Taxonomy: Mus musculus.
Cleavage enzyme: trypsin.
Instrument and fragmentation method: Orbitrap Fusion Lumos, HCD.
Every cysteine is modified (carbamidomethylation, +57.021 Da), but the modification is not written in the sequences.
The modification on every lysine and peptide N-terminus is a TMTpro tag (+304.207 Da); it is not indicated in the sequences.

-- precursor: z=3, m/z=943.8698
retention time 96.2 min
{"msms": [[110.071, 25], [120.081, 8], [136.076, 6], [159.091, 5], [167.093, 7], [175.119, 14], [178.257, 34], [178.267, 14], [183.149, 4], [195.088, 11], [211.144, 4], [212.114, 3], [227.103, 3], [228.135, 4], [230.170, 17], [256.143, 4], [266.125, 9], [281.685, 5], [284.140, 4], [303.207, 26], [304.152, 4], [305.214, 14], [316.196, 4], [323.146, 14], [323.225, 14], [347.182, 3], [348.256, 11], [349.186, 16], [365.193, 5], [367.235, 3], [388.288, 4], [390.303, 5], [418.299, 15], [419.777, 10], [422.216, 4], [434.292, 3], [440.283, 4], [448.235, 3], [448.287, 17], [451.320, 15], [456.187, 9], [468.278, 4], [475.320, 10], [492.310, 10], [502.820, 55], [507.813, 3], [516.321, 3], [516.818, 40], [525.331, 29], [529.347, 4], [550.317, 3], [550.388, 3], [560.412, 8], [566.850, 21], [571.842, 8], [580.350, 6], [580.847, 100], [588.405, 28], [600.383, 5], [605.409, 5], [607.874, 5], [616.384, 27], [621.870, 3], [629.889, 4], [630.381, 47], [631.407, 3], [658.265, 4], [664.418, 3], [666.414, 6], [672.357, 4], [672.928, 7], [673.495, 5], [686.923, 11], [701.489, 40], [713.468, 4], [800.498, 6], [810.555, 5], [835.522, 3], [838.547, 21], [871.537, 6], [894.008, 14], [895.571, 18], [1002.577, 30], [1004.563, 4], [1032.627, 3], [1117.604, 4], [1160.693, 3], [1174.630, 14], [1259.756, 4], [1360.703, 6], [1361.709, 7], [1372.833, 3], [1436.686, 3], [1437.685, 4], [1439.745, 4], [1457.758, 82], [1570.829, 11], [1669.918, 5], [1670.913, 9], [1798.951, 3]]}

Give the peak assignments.
175.119 (y1 +R); 529.347 (y4 +LLQ); 600.383 (y5 +A); 713.468 (y6 +L); 800.498 (y7 +S); 871.537 (y8 +A); 1002.577 (y9 +M); 1117.604 (y10 +D); 1174.630 (y11 +G); 1360.703 (y12 +W); 1457.758 (y13 +P); 1570.829 (y14 +I); 1669.918 (y15 +V); 418.299 (b1 +I); 475.320 (b2 +G); 588.405 (b3 +L); 701.489 (b4 +I); 838.547 (b5 +H); 419.777 (b5^2+); 895.571 (b6 +G); 448.287 (b6^2+); 1032.627 (b7 +H); 516.818 (b7^2+); 1160.693 (b8 +Q); 580.847 (b8^2+); 1259.756 (b9 +V); 630.381 (b9^2+); 1372.833 (b10 +I); 686.923 (b10^2+); 1439.745 (y13-H2O); 507.813 (b7-H2O^2+); 571.842 (b8-H2O^2+); 621.870 (b9-NH3^2+); 390.303 (a1); 560.412 (a3); 673.495 (a4); 810.555 (a5); 167.093 (internal HG-CO); 183.149 (internal IP-CO); 195.088 (internal HG); 211.144 (internal IP); 228.135 (internal QV); 256.143 (internal PW-CO); 266.125 (internal HQ); 284.140 (internal PW); 323.146 (internal GHQ); 365.193 (internal HQV); 422.216 (internal GHQV); 456.187 (internal PWGD); 658.265 (internal PWGDMA); 110.071 (H immonium); 159.091 (W immonium); 305.214 (whole tag); 1361.709 (y12 13C); 1670.913 (y15 13C)

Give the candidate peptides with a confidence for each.
1. IGLIHGHQVIPWGDMASLALLQR, 99%

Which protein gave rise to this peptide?
Vacuolar protein sorting-associated protein 29 (Vps29, Q9QZ88), residues 82 to 104.